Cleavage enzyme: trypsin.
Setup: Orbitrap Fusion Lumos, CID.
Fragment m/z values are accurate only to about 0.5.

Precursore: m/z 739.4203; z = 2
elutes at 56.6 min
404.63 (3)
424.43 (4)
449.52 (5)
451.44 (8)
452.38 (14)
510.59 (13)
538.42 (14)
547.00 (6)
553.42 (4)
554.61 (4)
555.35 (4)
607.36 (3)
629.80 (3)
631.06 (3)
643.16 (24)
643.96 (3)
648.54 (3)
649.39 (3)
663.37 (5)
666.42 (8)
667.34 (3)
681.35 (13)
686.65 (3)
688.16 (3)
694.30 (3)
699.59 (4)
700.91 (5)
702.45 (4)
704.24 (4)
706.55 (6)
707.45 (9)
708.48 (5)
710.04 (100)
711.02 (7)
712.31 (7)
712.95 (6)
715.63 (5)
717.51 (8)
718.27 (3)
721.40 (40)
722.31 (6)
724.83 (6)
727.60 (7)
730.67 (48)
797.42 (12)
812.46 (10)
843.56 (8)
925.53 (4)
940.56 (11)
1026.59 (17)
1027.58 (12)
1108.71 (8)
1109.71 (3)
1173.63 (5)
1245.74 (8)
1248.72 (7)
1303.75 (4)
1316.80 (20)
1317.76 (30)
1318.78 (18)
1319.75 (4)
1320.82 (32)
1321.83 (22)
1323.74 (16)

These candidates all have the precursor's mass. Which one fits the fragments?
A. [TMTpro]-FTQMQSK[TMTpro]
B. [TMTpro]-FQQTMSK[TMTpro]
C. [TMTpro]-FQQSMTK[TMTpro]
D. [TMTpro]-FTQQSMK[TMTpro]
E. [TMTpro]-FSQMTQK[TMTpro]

[TMTpro]-FTQMQSK[TMTpro], choice A.

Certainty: 99%
Peak assignments: 424.43: a1; 451.44: y1; 452.38: b1; 538.42: y2; 553.42: b2; 648.54: y3-H2O; 663.37: b3-H2O; 666.42: y3; 667.34: y3 M+1; 681.35: b3; 730.67: prec-H2O++; 797.42: y4; 812.46: b4; 925.53: y5; 940.56: b5; 1026.59: y6; 1027.58: b6